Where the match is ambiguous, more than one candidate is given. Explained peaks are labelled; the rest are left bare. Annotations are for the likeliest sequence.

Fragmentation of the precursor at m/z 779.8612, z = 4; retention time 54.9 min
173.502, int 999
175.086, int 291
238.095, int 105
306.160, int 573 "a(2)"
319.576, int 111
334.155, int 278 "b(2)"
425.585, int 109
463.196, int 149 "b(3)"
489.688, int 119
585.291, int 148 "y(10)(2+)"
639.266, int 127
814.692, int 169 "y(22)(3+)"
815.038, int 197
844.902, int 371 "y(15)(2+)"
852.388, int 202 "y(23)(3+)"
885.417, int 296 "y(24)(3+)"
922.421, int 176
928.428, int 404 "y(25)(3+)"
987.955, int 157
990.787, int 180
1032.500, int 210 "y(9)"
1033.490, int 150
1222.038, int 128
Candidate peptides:
#1 FWEVISDEHGIDPTGTYHGDSDLQLER (prob. 0.90)
Modifications: none | Calculated monoisotopic mass: 3115.4159 Da | Precursor mass error: -0.1 ppm | Matched intensity: 50% | Cleavages seen: 7 of 26 | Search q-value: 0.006 | Stretches of unproven order: F1-W2, S6-D12, P13-Y17, G19-R27

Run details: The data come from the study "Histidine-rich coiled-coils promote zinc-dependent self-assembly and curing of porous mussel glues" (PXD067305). The analysed material came from Mytilus edulis. The proteins were cleaved with trypsin. MS/MS acquired on Orbitrap Fusion.